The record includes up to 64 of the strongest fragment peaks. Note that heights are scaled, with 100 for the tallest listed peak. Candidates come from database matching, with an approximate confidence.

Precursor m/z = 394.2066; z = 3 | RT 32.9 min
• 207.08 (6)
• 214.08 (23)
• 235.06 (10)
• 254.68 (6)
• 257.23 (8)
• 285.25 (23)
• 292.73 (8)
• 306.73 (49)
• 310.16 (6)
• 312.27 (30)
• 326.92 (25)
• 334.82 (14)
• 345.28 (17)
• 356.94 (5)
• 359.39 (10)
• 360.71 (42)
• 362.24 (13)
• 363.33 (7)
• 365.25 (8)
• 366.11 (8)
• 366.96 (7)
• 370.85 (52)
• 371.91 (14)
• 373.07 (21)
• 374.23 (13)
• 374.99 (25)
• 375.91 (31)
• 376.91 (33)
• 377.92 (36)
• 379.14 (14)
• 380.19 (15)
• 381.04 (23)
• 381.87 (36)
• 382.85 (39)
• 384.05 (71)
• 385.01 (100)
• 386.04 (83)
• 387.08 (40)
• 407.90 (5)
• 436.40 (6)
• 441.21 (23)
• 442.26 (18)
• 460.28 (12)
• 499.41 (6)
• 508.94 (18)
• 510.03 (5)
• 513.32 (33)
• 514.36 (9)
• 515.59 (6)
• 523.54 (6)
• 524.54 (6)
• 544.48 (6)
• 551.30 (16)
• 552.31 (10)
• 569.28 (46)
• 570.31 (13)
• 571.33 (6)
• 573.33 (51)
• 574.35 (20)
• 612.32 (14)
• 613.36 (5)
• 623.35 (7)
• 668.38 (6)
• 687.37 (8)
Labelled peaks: 310.16 y2, 441.21 y3, 569.28 y4, 285.25 y4(2+), 668.38 y5, 334.82 y5(2+), 513.32 b5, 257.23 b5(2+), 612.32 b6, 306.73 b6(2+), 370.85 b7(2+), 436.40 b8(2+), 551.30 y4-H2O, 508.94 b9-H2O(2+), 514.36 b5+i, 570.31 y4+i, 613.36 b6+i
Proposed peptide: KPDTAVQMYK, probability 0.99
Modifications: none; Theoretical neutral mass: 1179.5958 Da; Mass error: +1.8 ppm; Cleavages seen: 4 of 9; Observed mass: 1179.598 Da; Order not fixed by the main ion series: K1-A5, Y9-K10

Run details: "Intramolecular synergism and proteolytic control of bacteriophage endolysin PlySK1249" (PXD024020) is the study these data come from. Species listed for the study: Streptococcus agalactiae FSL S3-026 and Streptococcus dysgalactiae subsp. equisimilis SK1249. Peptides were generated by digestion with trypsin. Fragments were measured at unit resolution, so match them within 0.5 m/z.